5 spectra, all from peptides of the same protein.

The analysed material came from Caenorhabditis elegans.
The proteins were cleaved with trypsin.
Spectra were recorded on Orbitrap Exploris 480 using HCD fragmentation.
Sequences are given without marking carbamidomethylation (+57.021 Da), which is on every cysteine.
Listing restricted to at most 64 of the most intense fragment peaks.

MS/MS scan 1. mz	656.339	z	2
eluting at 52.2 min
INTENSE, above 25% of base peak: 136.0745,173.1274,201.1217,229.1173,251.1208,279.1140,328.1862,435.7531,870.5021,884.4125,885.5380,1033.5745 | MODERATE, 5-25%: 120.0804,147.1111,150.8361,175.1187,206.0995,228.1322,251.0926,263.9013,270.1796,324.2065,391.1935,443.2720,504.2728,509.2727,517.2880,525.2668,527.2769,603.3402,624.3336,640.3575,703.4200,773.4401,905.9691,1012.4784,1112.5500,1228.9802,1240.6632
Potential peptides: {"MFYPAVVLSER": "near certain"}
Fragment ions: 120.0804 [F immonium], 136.0745 [Y immonium], 173.1274 [internal LS-CO], 175.1187 [y1], 201.1217 [internal LS], 251.1208 [a2], 270.1796 [internal AVV], 279.1140 [b2], 391.1935 [y3], 435.7531 [y8²⁺], 504.2728 [y4], 517.2880 [y9²⁺], 603.3402 [y5], 773.4401 [y7], 870.5021 [y8], 1033.5745 [y9]

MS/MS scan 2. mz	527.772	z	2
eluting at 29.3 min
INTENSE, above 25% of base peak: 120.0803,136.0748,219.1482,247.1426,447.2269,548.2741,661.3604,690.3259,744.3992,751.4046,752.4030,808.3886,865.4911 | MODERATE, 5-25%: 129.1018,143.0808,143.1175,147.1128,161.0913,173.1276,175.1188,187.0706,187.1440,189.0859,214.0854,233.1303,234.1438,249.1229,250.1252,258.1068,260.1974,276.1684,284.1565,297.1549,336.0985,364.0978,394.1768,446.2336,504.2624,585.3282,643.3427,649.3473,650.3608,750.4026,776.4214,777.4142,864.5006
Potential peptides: {"VFM(ox)LTSANR": "near certain"}
Fragment ions: 120.0803 [F immonium], 175.1188 [y1], 219.1482 [a2], 247.1426 [b2], 394.1768 [b3], 447.2269 [y4], 548.2741 [y5], 643.3427 [y6-H2O], 661.3604 [y6], 744.3992 [y7-CH4SO], 808.3886 [y7]

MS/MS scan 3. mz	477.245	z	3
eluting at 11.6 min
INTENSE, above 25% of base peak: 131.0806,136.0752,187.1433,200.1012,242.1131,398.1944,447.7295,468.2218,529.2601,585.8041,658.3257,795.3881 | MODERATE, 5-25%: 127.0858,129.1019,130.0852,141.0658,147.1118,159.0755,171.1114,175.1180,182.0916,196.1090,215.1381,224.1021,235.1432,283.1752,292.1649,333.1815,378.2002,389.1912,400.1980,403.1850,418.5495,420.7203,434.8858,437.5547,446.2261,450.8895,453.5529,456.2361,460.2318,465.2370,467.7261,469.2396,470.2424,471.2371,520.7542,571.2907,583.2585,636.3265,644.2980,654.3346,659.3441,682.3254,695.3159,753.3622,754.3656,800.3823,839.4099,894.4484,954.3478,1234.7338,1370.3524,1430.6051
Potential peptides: {"GTTIYVHSTHSAR": "near certain"}
Fragment ions: 131.0806 [a2], 136.0752 [Y immonium], 141.0658 [b2-H2O], 159.0755 [b2], 175.1180 [y1], 187.1433 [internal TI-CO], 215.1381 [internal TI], 242.1131 [b3-H2O], 333.1815 [y3], 378.2002 [internal TIY], 389.1912 [y7-H2O²⁺], 398.1944 [y7²⁺], 400.1980 [internal YVH], 447.7295 [y8²⁺], 470.2424 [y4], 471.2371 [p-H2O³⁺], 520.7542 [y9-NH3²⁺], 529.2601 [y9²⁺], 571.2907 [y5], 585.8041 [y10²⁺], 636.3265 [y11²⁺], 658.3257 [y6], 795.3881 [y7], 894.4484 [y8]

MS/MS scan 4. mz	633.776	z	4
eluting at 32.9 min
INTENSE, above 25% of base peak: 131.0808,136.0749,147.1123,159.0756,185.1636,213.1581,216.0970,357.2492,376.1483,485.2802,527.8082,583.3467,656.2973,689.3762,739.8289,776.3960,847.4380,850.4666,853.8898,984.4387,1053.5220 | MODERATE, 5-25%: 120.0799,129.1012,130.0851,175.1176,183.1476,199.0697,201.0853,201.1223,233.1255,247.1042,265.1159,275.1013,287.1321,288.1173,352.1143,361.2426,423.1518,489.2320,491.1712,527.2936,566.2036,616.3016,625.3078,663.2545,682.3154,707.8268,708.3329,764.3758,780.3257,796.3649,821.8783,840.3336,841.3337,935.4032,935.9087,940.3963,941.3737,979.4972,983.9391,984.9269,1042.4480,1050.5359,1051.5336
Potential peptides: {"SAEYDPYDLDTEM(ox)EHHPEPLK": "near certain"}
Fragment ions: 129.1012 [y1-H2O], 130.0851 [y1-NH3], 131.0808 [a2], 136.0749 [Y immonium], 147.1123 [y1], 159.0756 [b2], 288.1173 [b3], 357.2492 [y3], 376.1483 [internal YDP], 489.2320 [internal PYDL], 491.1712 [internal DPYD], 566.2036 [b5], 583.3467 [y5], 656.2973 [y16³⁺], 663.2545 [b6], 682.3154 [y11²⁺], 707.8268 [y12-CH4SO²⁺], 708.3329 [y12-CH4SO²⁺ isotope], 739.8289 [y12²⁺], 764.3758 [y13-CH4SO²⁺], 796.3649 [y13²⁺], 853.8898 [y14²⁺], 935.4032 [y15²⁺], 935.9087 [y15²⁺ isotope], 983.9391 [y16²⁺], 984.4387 [y16²⁺ isotope]

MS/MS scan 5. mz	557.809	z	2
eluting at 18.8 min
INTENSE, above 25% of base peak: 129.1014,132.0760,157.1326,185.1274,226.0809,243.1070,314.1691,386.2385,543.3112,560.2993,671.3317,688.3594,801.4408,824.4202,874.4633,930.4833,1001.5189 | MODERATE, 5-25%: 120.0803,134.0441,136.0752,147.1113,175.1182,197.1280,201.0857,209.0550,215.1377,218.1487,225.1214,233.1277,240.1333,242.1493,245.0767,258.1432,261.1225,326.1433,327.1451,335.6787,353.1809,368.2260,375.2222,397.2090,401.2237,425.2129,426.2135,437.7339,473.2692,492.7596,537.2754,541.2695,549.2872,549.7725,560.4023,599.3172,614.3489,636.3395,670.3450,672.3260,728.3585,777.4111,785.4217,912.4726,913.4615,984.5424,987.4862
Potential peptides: {"IAELQSSPAAK": "near certain"}
Fragment ions: 129.1014 [y1-H2O], 147.1113 [y1], 157.1326 [a2], 185.1274 [b2], 201.0857 [internal AE], 218.1487 [y2], 240.1333 [internal PAA], 242.1493 [internal LQ], 314.1691 [b3], 335.6787 [y7-H2O²⁺], 368.2260 [y4-H2O], 386.2385 [y4], 401.2237 [y8²⁺], 473.2692 [y5], 549.2872 [p-NH3²⁺], 560.2993 [y6], 670.3450 [y7-H2O], 671.3317 [y7-NH3], 688.3594 [y7], 801.4408 [y8], 912.4726 [y9-H2O], 913.4615 [y9-NH3], 930.4833 [y9], 1001.5189 [y10]

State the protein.
Protein hsr-9 (hsr-9, Q7JKP6).

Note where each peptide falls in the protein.
SAEYDPYDLDTEMEHHPEPLK (565-585), IAELQSSPAAK (620-630), MFYPAVVLSER (746-756), VFMLTSANR (932-940), GTTIYVHSTHSAR (1053-1065).

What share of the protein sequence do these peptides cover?
Residue count: 65 covered of 1165 total (6%).